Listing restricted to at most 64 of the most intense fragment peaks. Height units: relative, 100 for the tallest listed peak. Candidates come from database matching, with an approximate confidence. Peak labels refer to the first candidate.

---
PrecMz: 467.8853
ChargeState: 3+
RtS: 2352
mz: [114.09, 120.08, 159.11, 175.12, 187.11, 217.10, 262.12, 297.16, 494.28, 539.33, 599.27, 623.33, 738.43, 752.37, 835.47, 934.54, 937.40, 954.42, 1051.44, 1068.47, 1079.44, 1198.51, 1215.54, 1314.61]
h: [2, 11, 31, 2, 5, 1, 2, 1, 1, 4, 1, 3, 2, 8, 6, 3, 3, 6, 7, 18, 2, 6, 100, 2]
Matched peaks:
ion	m/z
y9	1215.54
a2	159.11
y8	1068.47
imm. F	120.08
y5	752.37
y8-NH3	1051.44
y7	954.42
y9-NH3	1198.51
b2	187.11
y7-NH3	937.40
y4	623.33
y1	175.12
y10	1314.61
internal FN	262.12
y9-H2O^2	599.27
y3	494.28
Possible sequences:
1. SVFNSDEERYR (99%)
Modified residues: none; Chemical formula: C59H88N18O22; Precursor error: +1.4 ppm; Backbone bonds with an ion: 8 of 10; Measured neutral mass: 1400.634 Da

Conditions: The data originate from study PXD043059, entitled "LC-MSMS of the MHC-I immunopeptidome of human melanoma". This sample is of Homo sapiens origin. Conditions of this sample: extract: MHC class I immunoprecipitated peptides. The peptides were not produced by a protease digestion step. Instrument used: orbitrap.